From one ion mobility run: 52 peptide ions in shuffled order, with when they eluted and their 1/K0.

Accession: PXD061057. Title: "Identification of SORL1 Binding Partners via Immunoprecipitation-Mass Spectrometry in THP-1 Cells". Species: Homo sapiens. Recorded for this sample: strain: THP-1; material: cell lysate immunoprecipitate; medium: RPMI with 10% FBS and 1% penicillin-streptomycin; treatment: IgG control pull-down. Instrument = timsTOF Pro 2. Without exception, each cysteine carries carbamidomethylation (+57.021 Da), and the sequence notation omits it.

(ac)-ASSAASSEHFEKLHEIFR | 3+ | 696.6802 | 23.5 min | 0.944
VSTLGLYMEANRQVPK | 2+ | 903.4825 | 23.8 min | 1.203
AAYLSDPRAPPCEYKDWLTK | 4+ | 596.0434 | 24.8 min | 0.883
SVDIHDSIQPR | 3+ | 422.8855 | 12.9 min | 0.736
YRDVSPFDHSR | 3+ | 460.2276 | 10.9 min | 0.772
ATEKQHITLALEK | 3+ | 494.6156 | 13.2 min | 0.849
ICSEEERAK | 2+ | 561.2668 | 2.4 min | 0.871
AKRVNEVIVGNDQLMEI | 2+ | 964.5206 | 26.7 min | 1.146
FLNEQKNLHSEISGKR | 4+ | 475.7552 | 11.3 min | 0.765
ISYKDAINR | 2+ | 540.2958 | 11.6 min | 0.874
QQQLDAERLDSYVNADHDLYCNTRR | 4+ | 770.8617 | 23.1 min | 0.953
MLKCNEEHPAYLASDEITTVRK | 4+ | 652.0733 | 17.5 min | 0.928
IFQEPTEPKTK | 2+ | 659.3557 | 11.0 min | 0.956
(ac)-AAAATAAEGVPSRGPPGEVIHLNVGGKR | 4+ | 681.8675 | 24.4 min | 0.885
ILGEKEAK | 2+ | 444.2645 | 6.2 min | 0.811
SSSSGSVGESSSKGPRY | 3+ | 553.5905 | 7.0 min | 0.782
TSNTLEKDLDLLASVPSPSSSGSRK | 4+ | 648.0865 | 31.1 min | 0.896
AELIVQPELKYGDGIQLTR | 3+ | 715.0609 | 30.0 min | 0.967
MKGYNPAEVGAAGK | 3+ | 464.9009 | 11.1 min | 0.754
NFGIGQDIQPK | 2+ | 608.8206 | 19.6 min | 0.935
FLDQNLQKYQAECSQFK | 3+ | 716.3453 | 22.3 min | 0.875
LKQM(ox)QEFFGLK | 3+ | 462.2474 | 20.1 min | 0.757
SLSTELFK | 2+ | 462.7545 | 22.0 min | 0.804
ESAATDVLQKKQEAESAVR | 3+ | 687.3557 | 14.9 min | 0.906
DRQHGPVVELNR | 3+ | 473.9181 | 10.5 min | 0.775
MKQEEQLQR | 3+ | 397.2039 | 6.3 min | 0.701
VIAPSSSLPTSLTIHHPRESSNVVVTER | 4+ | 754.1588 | 22.3 min | 0.915
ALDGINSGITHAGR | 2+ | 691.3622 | 14.4 min | 0.993
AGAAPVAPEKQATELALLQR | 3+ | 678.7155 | 24.8 min | 0.958
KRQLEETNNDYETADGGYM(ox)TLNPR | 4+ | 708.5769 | 15.2 min | 0.933
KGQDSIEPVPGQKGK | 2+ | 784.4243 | 7.3 min | 1.012
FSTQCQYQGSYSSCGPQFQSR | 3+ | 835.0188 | 18.2 min | 0.921
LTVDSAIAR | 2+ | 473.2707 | 15.6 min | 0.806
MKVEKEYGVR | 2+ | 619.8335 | 7.6 min | 0.924
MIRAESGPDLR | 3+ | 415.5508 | 11.6 min | 0.761
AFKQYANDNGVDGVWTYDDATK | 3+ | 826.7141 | 23.1 min | 0.916
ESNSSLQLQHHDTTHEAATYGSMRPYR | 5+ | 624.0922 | 14.2 min | 0.912
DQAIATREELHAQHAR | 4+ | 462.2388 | 8.1 min | 0.740
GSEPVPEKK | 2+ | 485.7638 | 5.0 min | 0.782
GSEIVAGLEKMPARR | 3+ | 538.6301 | 17.2 min | 0.823
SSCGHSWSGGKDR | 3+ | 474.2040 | 2.4 min | 0.773
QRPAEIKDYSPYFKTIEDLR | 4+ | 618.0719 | 27.2 min | 0.918
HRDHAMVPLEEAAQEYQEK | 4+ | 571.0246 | 18.6 min | 0.877
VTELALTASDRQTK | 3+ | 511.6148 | 13.6 min | 0.825
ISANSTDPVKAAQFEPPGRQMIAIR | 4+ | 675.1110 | 25.4 min | 0.925
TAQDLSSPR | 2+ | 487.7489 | 6.9 min | 0.796
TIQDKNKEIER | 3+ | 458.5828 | 5.9 min | 0.727
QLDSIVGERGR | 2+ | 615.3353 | 12.0 min | 0.931
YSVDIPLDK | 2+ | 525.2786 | 22.1 min | 0.827
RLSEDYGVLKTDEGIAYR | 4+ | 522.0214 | 20.7 min | 0.815
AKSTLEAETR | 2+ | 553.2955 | 6.0 min | 0.883
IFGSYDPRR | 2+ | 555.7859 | 13.7 min | 0.878